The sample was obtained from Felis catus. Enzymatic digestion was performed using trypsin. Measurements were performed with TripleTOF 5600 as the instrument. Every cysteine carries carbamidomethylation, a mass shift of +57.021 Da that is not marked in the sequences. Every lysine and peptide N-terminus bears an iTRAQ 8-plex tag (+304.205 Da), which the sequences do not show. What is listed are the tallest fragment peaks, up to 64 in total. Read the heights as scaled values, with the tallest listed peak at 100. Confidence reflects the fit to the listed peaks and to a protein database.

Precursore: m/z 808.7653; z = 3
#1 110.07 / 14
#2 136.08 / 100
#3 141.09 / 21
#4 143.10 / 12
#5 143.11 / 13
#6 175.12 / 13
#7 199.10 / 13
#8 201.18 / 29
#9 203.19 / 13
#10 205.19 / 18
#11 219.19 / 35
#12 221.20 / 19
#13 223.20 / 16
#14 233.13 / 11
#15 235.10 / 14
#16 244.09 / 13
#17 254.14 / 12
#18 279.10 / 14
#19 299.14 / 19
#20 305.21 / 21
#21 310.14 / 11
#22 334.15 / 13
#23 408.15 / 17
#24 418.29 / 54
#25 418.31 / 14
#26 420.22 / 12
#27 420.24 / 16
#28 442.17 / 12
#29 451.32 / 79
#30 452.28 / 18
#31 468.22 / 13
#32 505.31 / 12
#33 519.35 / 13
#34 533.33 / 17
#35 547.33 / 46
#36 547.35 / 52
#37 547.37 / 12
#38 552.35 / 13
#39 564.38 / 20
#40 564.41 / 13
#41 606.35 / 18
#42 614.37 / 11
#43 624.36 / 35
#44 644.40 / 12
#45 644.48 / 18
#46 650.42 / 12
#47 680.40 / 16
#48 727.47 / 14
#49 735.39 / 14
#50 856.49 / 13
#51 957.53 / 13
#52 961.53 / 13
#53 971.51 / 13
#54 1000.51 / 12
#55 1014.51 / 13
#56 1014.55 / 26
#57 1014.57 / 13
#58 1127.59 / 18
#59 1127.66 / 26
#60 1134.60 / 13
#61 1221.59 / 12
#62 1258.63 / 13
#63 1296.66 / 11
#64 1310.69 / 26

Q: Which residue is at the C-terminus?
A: Lysine, i.e. K.

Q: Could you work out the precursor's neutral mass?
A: Subtract 1.00728 from the m/z and multiply the result by 3: 2423.274 Da.

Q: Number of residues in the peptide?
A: 15 residues.

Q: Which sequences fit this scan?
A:
1. IEPPDTGLYYDEYLK [very strong, 99%]

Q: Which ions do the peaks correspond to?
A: 136.08: immonium Y; 305.21: cleaved tag; 310.14: int. PPD; 420.24: y4-17^2; 451.32: y1; 519.35: a2; 547.35: b2; 547.37: y2-17; 564.41: y2; 644.40: b3; 727.47: y3; 856.49: b5; 957.53: b6; 1014.55: b7; 1134.60: y6